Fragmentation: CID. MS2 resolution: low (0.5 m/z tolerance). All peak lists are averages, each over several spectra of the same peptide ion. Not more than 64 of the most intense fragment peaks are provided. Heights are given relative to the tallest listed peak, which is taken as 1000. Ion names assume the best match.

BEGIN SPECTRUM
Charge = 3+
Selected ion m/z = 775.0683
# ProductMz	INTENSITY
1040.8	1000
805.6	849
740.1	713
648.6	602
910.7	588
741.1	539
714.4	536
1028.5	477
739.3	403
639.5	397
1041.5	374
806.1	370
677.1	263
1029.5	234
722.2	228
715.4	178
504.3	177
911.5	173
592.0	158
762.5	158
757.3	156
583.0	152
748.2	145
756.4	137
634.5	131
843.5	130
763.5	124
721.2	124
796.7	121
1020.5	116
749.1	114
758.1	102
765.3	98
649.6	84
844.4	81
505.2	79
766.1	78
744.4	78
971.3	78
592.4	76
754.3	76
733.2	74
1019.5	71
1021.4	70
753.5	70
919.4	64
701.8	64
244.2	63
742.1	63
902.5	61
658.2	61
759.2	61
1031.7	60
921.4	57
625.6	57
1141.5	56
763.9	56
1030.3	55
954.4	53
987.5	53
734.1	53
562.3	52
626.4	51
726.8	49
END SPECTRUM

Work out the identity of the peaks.
y2 = 244.2, y4 = 504.3, y6 = 714.4, y7 = 843.5, y9 = 1028.5, y10 = 1141.5, y12^2+ = 701.8, y19^3+ = 756.4, b6 = 721.2, b8 = 921.4, b10^2+ = 592.0, b11^2+ = 648.6, b12^2+ = 677.1, b14^2+ = 805.6, b16^2+ = 910.7, b18^2+ = 1040.8, y8-17 = 954.4, y10-18^2+ = 562.3, b10-18^2+ = 583.0, y4 M+1 = 505.2, y6 M+1 = 715.4, y7 M+1 = 844.4, y9 M+1 = 1029.5

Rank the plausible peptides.
GLYHHLSLC(+57.02)TLGQEPLPYPK, almost certain

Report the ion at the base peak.
Peak m/z 1040.8 -> b18^2+: the first 18 residues (GLYHHLSLCTLGQEPLPY), charge 2+.

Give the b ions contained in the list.
b6, b8, b10, b11, b12, b14, b16 and b18.

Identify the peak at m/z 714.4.
The identity of the m/z 714.4 peak is y6: the last 6 residues (PLPYPK), charge 1+.

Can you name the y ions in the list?
y2, y4, y6, y7, y9, y10, y12 and y19.